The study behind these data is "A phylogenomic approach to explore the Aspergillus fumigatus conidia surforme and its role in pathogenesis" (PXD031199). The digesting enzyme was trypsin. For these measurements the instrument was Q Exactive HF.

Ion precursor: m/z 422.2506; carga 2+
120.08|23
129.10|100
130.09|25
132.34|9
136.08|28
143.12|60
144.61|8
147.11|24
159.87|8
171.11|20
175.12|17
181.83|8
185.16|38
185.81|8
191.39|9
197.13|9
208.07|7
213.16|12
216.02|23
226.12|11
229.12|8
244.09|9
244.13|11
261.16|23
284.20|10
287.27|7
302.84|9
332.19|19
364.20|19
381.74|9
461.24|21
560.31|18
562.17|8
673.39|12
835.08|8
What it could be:
- GLLVEANK, very strong, 99%
PTMs: none
Molecular formula: C37H66N10O12
Error: +0.6 ppm
Cleavages seen: 6 of 7
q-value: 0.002
Measured neutral mass: 842.487 Da
Order not fixed by the main ion series: G1-L2
Assignments:
m/z 129.10: y1-H2O
m/z 143.12: a2
m/z 130.09: y1-NH3
m/z 147.11: y1
m/z 261.16: y2
m/z 461.24: y4
m/z 171.11: b2
m/z 332.19: y3
m/z 560.31: y5
m/z 673.39: y6
m/z 244.13: y2-NH3
m/z 284.20: b3